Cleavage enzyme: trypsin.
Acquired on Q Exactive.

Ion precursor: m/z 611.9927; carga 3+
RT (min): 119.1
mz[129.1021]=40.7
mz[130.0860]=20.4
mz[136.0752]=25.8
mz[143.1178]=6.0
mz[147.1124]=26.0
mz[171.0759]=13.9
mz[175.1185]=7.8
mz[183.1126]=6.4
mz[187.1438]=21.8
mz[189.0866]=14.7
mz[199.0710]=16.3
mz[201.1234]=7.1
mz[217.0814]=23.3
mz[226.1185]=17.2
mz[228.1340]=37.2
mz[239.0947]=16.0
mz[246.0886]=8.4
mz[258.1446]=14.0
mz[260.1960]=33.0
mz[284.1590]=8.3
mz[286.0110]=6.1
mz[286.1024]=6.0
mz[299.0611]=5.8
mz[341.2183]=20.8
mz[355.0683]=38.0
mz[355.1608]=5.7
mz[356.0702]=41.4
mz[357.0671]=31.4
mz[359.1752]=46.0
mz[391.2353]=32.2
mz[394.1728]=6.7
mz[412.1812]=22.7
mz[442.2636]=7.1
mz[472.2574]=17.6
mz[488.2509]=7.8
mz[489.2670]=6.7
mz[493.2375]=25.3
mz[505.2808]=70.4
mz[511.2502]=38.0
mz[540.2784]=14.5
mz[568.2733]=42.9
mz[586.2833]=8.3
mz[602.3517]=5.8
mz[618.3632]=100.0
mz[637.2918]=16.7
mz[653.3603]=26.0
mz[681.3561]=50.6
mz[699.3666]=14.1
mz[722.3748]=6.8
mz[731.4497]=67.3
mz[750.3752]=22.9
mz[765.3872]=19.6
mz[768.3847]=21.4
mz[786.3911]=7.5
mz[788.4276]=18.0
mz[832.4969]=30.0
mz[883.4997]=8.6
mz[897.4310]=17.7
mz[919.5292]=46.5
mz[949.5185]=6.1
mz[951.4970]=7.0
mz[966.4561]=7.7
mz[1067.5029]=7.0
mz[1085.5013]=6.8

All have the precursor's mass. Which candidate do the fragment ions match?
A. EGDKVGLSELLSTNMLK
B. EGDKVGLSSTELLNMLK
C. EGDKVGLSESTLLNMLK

C, namely EGDKVGLSESTLLNMLK. Matched b and y ions per candidate: 10 for A, 11 for B and 13 for C.

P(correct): 99%
Fragment annotation:
618.3632  y5
505.2808  y4
731.4497  y6
681.3561  b7-H2O
919.5292  y8
359.1752  int LNM
568.2733  b6-H2O
129.1021  y1-H2O
511.2502  b5-H2O
228.1340  int LN
260.1960  y2
391.2353  y3
832.4969  y7
653.3603  y12^2
147.1124  y1
217.0814  int SE
412.1812  b4-H2O
768.3847  b8-H2O
341.2183  int LLN
130.0860  y1-NH3
897.4310  b9-H2O
472.2574  int LLNM
199.0710  int SE-H2O
189.0866  int ST
699.3666  b7
258.1446  int GLS
171.0759  int ST-H2O
246.0886  int NM
586.2833  b6
488.2509  y4-NH3
786.3911  b8
442.2636  int TLLN
201.1234  int LS
722.3748  b14^2
1085.5013  b11-H2O
183.1126  int LS-H2O